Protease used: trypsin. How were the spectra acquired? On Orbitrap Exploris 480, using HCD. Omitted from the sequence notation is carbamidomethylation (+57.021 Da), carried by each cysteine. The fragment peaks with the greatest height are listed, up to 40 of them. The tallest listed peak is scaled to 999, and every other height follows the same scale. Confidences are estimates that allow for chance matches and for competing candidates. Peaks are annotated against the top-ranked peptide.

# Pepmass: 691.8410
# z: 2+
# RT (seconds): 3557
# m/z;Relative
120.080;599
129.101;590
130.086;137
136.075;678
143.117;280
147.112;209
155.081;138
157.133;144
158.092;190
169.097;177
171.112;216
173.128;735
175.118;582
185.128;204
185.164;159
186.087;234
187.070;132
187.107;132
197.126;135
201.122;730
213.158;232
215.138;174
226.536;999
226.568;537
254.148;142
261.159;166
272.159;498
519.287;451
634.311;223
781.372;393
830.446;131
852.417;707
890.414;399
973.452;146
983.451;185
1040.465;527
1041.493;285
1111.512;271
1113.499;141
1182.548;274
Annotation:
m/z 120.08: immonium F
m/z 157.13: int LA-CO
m/z 158.09: y1-NH3
m/z 173.13: a2
m/z 175.12: y1
m/z 185.13: int LA
m/z 201.12: b2
m/z 254.15: b3-H2O
m/z 272.16: b3
m/z 519.29: y5
m/z 634.31: y6
m/z 781.37: y7
m/z 852.42: y8
m/z 983.45: y9
m/z 1111.51: y11
m/z 1182.55: y12
Best candidate: SLAAGMAFDGSSIR
Assignment confidence: 99%
Mods: none | Formula: C58H95N17O20S | Precursor error: +1.0 ppm | Bond coverage: 8 of 13 | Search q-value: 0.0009 | Precursor neutral mass: 1381.667 Da | Order not shown by the fragments: S1-L2, A4-G5, G10-I13